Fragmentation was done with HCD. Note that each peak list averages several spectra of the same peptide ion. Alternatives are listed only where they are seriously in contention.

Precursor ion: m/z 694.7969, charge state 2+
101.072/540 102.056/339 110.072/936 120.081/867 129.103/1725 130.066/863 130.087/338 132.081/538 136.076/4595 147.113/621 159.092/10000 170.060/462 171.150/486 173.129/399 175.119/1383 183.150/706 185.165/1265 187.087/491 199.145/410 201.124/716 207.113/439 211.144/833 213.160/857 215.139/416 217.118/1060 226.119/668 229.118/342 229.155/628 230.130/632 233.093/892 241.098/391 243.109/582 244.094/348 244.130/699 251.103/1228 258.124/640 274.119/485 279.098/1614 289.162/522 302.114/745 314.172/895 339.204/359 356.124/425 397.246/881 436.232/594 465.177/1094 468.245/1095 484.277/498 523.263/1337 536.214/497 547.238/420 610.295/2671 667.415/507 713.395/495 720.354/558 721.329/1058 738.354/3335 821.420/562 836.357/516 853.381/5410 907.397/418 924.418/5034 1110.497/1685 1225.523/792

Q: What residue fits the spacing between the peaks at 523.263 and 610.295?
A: Subtraction gives 87.032, which matches the residue mass of serine (S) (87.032).

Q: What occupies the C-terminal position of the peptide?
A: Arginine, written R.

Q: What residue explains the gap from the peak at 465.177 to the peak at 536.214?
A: The spacing of 71.037 matches alanine (A), whose residue mass is 71.037.

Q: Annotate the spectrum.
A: 159.092 = imm(W); 853.381 = y7; 924.418 = y8; 136.076 = imm(Y); 738.354 = y6; 610.295 = y5; 1110.497 = y9; 279.098 = b2; 175.119 = y1; 523.263 = y4; 251.103 = a2; 465.177 = b3; 721.329 = y6-NH3; 120.081 = imm(F); 1225.523 = y10; 302.114 = internal-DW; 258.124 = internal-WA; 230.130 = internal-WA-CO; 436.232 = y3; 101.072 = imm(Q); 289.162 = y2; 836.357 = y7-NH3; 536.214 = b4; 274.119 = internal-DW-CO; 547.238 = y9-NH3++; 907.397 = y8-NH3; 244.094 = internal-DQ

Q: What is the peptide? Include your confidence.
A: YDWADQSSFNR
Confidence: secure
Competing matches: none in contention

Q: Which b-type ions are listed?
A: b2, b3 and b4.

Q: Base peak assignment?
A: Ion: imm(W). m/z: 159.092. Corresponds to the immonium ion of tryptophan.

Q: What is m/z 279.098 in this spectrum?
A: It is b2 at m/z 279.098: the first 2 residues (YD), charge 1+.

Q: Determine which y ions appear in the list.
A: y1, y2, y3, y4, y5, y6, y7, y8, y9 and y10.